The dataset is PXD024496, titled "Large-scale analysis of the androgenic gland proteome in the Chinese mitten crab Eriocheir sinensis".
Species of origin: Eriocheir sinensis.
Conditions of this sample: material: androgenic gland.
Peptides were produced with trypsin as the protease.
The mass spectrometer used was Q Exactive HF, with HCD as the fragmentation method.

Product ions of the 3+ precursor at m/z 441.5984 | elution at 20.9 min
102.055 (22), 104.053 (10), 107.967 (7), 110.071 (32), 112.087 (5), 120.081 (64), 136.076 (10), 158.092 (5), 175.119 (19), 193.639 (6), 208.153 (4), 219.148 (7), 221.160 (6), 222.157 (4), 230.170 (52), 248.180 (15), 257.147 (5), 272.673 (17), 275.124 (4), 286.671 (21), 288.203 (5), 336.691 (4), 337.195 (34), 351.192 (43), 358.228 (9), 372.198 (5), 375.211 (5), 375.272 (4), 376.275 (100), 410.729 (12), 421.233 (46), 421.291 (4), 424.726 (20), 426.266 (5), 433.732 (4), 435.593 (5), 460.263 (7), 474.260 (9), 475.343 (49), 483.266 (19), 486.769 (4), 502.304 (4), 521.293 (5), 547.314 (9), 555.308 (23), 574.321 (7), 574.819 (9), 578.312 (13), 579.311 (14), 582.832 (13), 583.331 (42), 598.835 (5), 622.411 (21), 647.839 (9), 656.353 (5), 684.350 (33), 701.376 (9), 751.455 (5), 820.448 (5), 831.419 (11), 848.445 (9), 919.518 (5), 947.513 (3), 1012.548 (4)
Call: (+229.16)-RGEEFVK(+229.16) 95%
Chemical formula: C54[13C]8H101N13[15N]2O16 | Mass error: -2.0 ppm | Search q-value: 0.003 | Residues whose order the peaks leave open: G2-E3
Explained peaks:
| m/z | ion |
|---|---|
| 376.275 | y1 +K(+229.16) |
| 475.343 | y2 +V |
| 622.411 | y3 +F |
| 751.455 | y4 +E |
| 193.639 | b1++ +(+229.16)-R |
| 286.671 | b3++ +GE |
| 701.376 | b4 +E |
| 351.192 | b4++ |
| 848.445 | b5 +F |
| 424.726 | b5++ |
| 947.513 | b6 +V |
| 474.260 | b6++ |
| 426.266 | b2-NH3 |
| 555.308 | b3-NH3 |
| 684.350 | b4-NH3 |
| 831.419 | b5-NH3 |
| 820.448 | a5 |
| 919.518 | a6 |
| 435.593 | prec-H2O+++ |
| 102.055 | imm(E) |
| 112.087 | imm(R-NH3) |
| 120.081 | imm(F) |
| 230.170 | tag ion |